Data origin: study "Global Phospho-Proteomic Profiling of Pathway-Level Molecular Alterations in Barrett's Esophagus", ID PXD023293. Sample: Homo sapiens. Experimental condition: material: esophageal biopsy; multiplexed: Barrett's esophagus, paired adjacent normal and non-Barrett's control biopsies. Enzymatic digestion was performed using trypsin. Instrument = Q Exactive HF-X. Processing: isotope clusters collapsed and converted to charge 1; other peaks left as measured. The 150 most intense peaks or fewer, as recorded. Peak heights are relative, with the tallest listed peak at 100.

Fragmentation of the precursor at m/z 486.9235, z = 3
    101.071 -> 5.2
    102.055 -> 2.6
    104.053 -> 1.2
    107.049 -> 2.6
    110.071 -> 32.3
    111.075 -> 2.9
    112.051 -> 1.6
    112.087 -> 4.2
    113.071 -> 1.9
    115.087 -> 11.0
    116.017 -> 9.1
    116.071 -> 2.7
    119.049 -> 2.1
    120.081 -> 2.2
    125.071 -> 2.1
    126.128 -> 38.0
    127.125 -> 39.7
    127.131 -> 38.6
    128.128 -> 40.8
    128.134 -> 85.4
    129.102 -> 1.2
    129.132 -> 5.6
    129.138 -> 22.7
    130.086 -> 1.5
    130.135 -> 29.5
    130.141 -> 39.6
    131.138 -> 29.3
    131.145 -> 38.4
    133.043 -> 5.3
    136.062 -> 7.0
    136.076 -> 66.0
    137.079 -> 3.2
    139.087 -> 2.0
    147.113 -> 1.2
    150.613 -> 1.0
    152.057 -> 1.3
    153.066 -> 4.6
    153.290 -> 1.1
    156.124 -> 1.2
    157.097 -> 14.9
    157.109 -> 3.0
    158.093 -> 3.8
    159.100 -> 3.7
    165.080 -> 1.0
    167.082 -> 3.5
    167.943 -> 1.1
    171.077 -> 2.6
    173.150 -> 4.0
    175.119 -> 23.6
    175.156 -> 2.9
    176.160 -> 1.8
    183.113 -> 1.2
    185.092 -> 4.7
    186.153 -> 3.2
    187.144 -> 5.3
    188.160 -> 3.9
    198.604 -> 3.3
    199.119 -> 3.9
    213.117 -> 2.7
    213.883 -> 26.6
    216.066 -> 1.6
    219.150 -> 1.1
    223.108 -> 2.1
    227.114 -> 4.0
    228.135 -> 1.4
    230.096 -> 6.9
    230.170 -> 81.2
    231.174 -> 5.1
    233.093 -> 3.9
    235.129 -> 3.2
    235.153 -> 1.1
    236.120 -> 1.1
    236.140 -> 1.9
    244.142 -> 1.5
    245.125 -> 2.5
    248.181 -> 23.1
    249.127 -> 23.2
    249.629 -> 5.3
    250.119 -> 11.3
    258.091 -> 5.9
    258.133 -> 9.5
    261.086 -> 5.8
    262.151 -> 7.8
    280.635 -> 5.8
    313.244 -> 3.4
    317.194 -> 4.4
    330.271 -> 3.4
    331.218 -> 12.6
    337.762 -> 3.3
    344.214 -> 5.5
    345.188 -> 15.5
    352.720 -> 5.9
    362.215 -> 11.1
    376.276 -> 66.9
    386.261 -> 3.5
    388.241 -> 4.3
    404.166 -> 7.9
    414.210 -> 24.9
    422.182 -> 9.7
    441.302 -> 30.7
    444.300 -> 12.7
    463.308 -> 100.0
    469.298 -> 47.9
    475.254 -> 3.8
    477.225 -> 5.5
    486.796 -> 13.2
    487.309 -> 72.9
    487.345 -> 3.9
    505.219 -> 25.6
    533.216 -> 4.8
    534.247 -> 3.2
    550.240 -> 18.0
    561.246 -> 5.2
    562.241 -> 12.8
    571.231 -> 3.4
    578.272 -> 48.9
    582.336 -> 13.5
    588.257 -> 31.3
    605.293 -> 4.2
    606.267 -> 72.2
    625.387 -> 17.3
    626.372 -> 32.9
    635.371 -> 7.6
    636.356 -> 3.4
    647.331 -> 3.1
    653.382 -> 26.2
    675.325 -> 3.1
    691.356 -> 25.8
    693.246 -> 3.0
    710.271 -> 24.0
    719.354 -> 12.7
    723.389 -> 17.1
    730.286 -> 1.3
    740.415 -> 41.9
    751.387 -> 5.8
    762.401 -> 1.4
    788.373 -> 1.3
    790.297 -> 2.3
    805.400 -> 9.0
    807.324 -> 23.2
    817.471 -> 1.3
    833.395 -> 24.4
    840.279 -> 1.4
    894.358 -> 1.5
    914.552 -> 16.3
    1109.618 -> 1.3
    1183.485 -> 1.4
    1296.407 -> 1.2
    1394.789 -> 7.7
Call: RSTC(cam)TINYSK(tmt)
How sure: confident
Also possible: none found
Modified residues: carbamidomethylation on C4 and a TMT 6/10/11-plex tag on K10
Theoretical neutral mass: 1457.7500 Da
Intensity explained: 57%
Bonds covered: 8 of 9
From protein: Alpha-aminoadipic semialdehyde dehydrogenase (ALDH7A1, P49419)
Organism: Homo sapiens
Precursor neutral mass: 1457.749 Da
Peak assignments: y2 (463.308) | tag reporter (128.134) | cleaved tag (230.170) | b5 (606.267) | y1 (376.276) | imm Y (136.076) | a5 (578.272) | y4 (740.415) | tag reporter (128.128) | tag reporter (127.125) | tag reporter (130.141) | tag reporter (127.131) | tag reporter (131.145) | tag reporter (126.128) | y3 (626.372) | b5-H2O (588.257) | tag reporter (130.135) | tag reporter (131.138) | a6 (691.356) | b4 (505.219) | b7 (833.395) | tag reporter (129.138) | y4-NH3 (723.389) | b3 (345.188) | b6 (719.354) | a7 (805.400) | tag reporter (129.132) | a4 (477.225) | imm C(cam) (133.043) | cleaved tag isotope (231.174) | a3 (317.194) | imm R-NH3 (112.087) | b2-NH3 (227.114) | imm Y isotope (137.079) | b2 (244.142)